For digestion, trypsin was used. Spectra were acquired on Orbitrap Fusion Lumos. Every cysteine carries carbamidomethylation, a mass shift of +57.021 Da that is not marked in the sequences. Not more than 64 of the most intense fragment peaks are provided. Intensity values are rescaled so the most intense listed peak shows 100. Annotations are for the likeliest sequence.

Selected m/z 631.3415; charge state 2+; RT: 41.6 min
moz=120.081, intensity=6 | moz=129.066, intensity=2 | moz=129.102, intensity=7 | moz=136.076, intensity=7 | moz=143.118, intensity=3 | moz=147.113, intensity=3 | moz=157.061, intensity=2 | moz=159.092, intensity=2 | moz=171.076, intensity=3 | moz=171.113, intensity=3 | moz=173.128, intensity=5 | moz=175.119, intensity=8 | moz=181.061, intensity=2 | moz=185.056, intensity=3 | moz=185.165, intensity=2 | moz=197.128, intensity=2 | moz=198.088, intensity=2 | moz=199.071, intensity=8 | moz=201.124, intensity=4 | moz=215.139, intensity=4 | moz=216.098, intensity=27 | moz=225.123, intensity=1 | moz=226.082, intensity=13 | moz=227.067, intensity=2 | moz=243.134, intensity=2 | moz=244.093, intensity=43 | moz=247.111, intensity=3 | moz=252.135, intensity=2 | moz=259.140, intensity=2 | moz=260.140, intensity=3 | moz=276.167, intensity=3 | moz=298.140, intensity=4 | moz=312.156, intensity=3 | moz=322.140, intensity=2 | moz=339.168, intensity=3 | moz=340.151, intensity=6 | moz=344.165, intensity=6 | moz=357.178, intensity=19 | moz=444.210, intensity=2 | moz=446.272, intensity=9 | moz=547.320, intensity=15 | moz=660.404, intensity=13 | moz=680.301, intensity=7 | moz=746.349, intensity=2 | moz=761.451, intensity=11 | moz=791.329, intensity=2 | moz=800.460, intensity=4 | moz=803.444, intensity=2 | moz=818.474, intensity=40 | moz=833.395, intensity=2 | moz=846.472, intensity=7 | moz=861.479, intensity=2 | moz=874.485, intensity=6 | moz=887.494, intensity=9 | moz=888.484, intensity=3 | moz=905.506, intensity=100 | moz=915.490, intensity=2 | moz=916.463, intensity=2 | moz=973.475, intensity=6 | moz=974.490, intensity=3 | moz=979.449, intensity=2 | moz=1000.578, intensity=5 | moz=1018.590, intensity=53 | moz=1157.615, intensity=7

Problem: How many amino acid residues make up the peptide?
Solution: 12 residues in total.

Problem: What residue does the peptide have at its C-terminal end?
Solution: Arginine (R)

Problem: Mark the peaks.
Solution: 905.506 y9 | 1018.590 y10 | 244.093 b2 | 818.474 y8 | 216.098 a2 | 357.178 b3 | 547.320 y5 | 660.404 y6 | 226.082 b2-H2O | 761.451 y7 | 887.494 y9-H2O | 446.272 y4 | 175.119 y1 | 340.151 b3-NH3 | 173.128 int(LS-CO) | 1000.578 y10-H2O | 201.124 int(LS) | 215.139 int(TL) | 800.460 y8-H2O | 276.167 y2 | 171.113 int(GL) | 888.484 y9-NH3 | 339.168 b3-H2O | 143.118 int(GL-CO) | 243.134 int(EL) | 259.140 y2-NH3 | 227.067 b2-NH3 | 444.210 b4 | 197.128 int(TL-H2O) | 225.123 int(EL-H2O)

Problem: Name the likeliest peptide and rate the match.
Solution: NELSGTLTGLTR [99%]

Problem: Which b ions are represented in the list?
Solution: b2, b3 and b4.

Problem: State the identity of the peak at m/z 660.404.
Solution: mz=660.404; ion=y6; description=the last 6 residues (LTGLTR), charge 1+